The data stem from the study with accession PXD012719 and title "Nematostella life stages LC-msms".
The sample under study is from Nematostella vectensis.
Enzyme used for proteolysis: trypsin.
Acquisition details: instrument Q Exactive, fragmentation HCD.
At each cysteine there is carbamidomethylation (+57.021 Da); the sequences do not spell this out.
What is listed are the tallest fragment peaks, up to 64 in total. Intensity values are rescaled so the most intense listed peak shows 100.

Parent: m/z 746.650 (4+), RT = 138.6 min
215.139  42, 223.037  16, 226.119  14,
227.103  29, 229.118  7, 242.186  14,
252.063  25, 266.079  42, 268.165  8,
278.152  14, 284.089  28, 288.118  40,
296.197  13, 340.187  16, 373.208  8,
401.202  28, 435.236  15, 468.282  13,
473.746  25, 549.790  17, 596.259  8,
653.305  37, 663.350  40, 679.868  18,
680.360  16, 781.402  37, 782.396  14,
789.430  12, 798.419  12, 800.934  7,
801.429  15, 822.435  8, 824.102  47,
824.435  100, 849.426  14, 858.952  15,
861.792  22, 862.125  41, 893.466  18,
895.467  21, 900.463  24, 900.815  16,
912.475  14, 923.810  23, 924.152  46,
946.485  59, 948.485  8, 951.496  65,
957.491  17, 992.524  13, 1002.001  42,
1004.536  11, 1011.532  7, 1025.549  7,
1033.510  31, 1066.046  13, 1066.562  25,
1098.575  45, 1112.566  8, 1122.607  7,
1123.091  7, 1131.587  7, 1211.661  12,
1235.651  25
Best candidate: LTADLPELKTWDLEFLFGIKSMPYR
Est. probability: 0.99
Next best: none
Mods: none
Molecular formula: C141H215N31O38S
Calculated monoisotopic mass: 2982.5565 Da
Share of listed intensity explained: 56%
Backbone bonds with an ion: 15 of 24
Protein's organism: Nematostella vectensis
Stretches of unproven order: A3-D4, P6-E7, T10-D12, L13-E14, G18-I19, S21-M22, P23-R25
Assigned peaks:
435.236	y3
653.305	y5
781.402	y6
951.496	y8
1098.575	y9
549.790	y9(2+)
1211.661	y10
679.868	y11(2+)
800.934	y13(2+)
1002.001	y16(2+)
1066.046	y17(2+)
1122.607	y18(2+)
1235.651	y20(2+)
824.102	y20(3+)
861.792	y21(3+)
923.810	y23(3+)
957.491	y24(3+)
215.139	b2
401.202	b4
849.426	y14-H2O(2+)
268.165	b3-H2O
373.208	a4
288.118	internal TAD
340.187	internal LPE
468.282	internal PELK
824.435	y20(3+) M+1
862.125	y21(3+) M+1
924.152	y23(3+) M+1